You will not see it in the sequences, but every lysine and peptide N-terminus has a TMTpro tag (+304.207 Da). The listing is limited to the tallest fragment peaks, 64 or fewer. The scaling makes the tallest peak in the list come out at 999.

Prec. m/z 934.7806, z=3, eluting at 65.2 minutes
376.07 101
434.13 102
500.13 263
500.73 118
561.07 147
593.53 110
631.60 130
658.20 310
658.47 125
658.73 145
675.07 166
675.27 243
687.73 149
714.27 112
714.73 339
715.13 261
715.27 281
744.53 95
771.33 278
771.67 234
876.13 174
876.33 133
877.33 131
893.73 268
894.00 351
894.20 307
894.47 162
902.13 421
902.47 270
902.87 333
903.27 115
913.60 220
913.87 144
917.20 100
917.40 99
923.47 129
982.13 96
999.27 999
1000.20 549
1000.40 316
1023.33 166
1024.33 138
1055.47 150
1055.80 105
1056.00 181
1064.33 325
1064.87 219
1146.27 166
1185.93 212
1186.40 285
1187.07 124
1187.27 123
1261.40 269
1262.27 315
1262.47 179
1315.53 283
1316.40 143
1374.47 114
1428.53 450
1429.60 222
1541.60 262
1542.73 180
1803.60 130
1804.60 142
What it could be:
#1 EQQN(deam)AFYEILNM(ox)PN(deam)LNEEQR (less likely)
#2 EQQN(deam)AFYEILN(deam)M(ox)PNLNEEQR (less likely)
#3 EQQ(deam)NAFYEILNM(ox)PN(deam)LNEEQR (less likely)
#4 EQ(deam)QNAFYEILNM(ox)PN(deam)LNEEQR (less likely)
These differ only in where the modification sits.
Neutral mass: 2801.320 Da
Annotated peaks (first sequence): 434.13 (b1); 500.73 (y8++); 561.07 (y4); 631.60 (y10++); 658.20 (b8++ or y5-NH3); 675.27 (y5); 687.73 (y11++); 714.73 (b9++); 744.53 (y12++); 771.67 (b10++); 876.13 (b5); 902.13 (b12++); 999.27 (y16++); 1023.33 (b6); 1024.33 (b6 M+1); 1055.47 (b15-H2O++); 1064.33 (b15++); 1185.93 (b17++); 1186.40 (b7); 1261.40 (y10); 1315.53 (b8); 1316.40 (b8 M+1); 1374.47 (y11); 1428.53 (b9); 1429.60 (b9 M+1); 1541.60 (b10); 1542.73 (b10 M+1)

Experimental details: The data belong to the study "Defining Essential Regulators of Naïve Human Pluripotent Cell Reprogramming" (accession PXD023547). Sample: Homo sapiens. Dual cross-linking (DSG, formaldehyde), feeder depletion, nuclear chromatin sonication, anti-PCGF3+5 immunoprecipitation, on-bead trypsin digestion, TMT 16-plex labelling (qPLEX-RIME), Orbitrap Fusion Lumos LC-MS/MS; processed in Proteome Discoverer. The sample: material: pluripotent stem cell chromatin; extract: anti-PCGF3+5 chromatin immunoprecipitation (RIME). The protease here was trypsin. Fragmentation: CID; instrument: Orbitrap Fusion Lumos. The fragment scans are low resolution (about ±0.5 m/z).